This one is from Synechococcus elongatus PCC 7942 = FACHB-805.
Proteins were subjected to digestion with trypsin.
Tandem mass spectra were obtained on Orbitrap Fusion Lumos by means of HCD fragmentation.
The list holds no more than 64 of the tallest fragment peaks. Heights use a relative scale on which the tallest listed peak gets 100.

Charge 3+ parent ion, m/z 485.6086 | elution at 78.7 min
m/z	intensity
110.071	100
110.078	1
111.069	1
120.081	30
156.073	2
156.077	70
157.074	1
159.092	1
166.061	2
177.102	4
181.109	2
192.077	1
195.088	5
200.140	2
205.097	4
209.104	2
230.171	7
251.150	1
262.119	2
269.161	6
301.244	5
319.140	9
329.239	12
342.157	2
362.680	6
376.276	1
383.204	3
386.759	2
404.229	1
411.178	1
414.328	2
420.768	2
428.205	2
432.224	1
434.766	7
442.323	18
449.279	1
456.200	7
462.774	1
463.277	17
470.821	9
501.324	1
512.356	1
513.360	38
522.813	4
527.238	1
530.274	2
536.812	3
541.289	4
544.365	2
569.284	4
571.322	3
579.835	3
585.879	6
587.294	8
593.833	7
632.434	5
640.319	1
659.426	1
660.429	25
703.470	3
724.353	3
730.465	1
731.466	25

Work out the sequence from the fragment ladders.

The 3+ precursor ion, m/z 485.6086, has neutral mass 1453.804 Da.

Reading the y ions from the C-terminus, with water plus a proton (19.018) as the start:
y1 156.077: +137.059 = H
y2 269.161: +113.084 = L/I
y3 383.204: +114.043 = N
y4 530.274: +147.070 = F
y5 587.294: +57.020 = G
y6 724.353: +137.059 = H
Mass difference, last y ion to MH+: 730.46 = a gap, left open

Here is the b series, read from the N-terminus and starting from a proton (1.007):
b1 329.239: +328.232 = V with the terminal +229.16
b2 442.323: +113.084 = L/I
b3 513.360: +71.037 = A
b4 660.429: +147.069 = F
b5 731.466: +71.037 = A

The match is the peptide (tmt)-VLAFAHGFNIH. Its calculated mass is 1453.803 Da. The mass differences alone cannot distinguish L from I.

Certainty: 99%
Interpreted peaks: 110.071: H immonium | 156.077: y1 | 513.360: b3 | 120.081: F immonium | 731.466: b5 | 660.429: b4 | 442.323: b2 | 463.277: b7^2 | 329.239: b1 | 319.140: internal-GFN | 587.294: y5 | 456.200: internal-HGFN | 434.766: b6^2 | 593.833: b9^2 | 230.171: cleaved tag | 362.680: y6^2 | 269.161: y2 | 195.088: internal-HG | 632.434: a4 | 301.244: a1 | 205.097: internal-GF | 177.102: internal-GF-CO | 724.353: y6 | 383.204: y3 | 703.470: a5 | 536.812: b8^2 | 209.104: internal-AH | 342.157: internal-HGF | 181.109: internal-AH-CO | 262.119: internal-FN | 530.274: y4 | 414.328: a2 | 432.224: internal-GFNI | 251.150: y2-H2O